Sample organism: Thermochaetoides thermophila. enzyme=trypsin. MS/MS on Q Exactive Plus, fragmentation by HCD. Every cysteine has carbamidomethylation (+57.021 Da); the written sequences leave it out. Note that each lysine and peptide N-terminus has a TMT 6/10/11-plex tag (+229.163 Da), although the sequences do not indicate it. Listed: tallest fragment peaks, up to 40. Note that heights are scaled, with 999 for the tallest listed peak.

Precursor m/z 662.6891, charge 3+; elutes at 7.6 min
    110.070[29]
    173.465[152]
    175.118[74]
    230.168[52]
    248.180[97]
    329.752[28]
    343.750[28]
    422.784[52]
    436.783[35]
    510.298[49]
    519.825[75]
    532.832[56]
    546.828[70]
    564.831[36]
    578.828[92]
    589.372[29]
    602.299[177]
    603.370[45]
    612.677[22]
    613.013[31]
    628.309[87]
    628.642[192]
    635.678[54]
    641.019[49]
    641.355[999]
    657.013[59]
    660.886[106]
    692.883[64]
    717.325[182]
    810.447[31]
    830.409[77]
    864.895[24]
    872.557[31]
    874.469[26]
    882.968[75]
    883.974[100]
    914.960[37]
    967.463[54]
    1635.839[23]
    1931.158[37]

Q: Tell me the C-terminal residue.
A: R, that is, arginine.

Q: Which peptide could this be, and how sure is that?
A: KVGEM(+15.99)HIN(+0.98)NNAQR (99%)

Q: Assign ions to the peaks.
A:
* 641.355 = parent-CH4SO+++
* 717.325 = y6
* 602.299 = y5
* 578.828 = b6++
* 830.409 = y7
* 175.118 = y1
* 692.883 = b8++
* 657.013 = parent-NH3+++
* 967.463 = y8
* 230.168 = cleaved tag
* 510.298 = b5++
* 436.783 = b4++
* 872.557 = b4
* 110.070 = immonium H
* 343.750 = b2++

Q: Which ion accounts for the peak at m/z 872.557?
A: The ion at m/z 872.557 is b4, corresponding to the first 4 residues (KVGE), charge 1+.

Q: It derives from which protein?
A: Uncharacterized protein (CTHT_0001800, G0RZ59, Chaetomium thermophilum), residues 409 to 421.

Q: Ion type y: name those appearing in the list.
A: y1, y5, y6, y7 and y8.

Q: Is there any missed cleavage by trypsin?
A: No cut occurred after K1, so the count is 1.